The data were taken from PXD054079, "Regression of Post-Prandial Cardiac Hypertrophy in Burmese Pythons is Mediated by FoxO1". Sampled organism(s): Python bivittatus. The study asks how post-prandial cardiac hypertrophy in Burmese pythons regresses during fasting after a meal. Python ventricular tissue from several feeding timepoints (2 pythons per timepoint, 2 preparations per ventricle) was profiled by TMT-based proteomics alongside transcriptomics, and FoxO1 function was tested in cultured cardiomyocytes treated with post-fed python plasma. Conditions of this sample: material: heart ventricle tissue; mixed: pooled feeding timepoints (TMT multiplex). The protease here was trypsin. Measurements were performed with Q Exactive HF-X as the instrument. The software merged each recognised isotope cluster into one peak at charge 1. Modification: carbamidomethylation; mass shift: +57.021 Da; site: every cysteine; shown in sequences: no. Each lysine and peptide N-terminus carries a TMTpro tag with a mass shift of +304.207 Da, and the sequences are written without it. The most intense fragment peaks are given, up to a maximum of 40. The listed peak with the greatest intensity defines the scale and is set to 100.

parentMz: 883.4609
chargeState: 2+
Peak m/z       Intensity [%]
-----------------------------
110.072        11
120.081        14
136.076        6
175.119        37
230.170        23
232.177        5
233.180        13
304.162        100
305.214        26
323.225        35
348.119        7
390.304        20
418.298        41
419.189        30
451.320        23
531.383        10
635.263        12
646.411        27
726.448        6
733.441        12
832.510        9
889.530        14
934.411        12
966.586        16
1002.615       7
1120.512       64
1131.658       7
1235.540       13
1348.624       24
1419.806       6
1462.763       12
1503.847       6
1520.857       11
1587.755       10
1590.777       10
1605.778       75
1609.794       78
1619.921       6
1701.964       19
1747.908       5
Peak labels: 175.119 is y1 +R, 304.162 is y2 +E, 419.189 is y3 +D, 635.263 is y5 +TD, 934.411 is y8 +GIE, 1120.512 is y10 +SV, 1235.540 is y11 +D, 1348.624 is y12 +L, 418.298 is b1 +I, 531.383 is b2 +L, 646.411 is b3 +D, 733.441 is b4 +S, 832.510 is b5 +V, 889.530 is b6 +G, 1002.615 is b7 +I, 1131.658 is b8 +E, 1462.763 is b11 +TDD, 390.304 is a1, 305.214 is whole tag
Potential peptides:
- ILDSVGIETDDER [99%]
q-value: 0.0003
Source protein: Large ribosomal subunit protein P2 (RPLP2, A0A9F2WGF6)
Position in protein: 26-38
Taxon: Python bivittatus
Observed mass: 1764.907 Da
Order taken from the database: T9-D10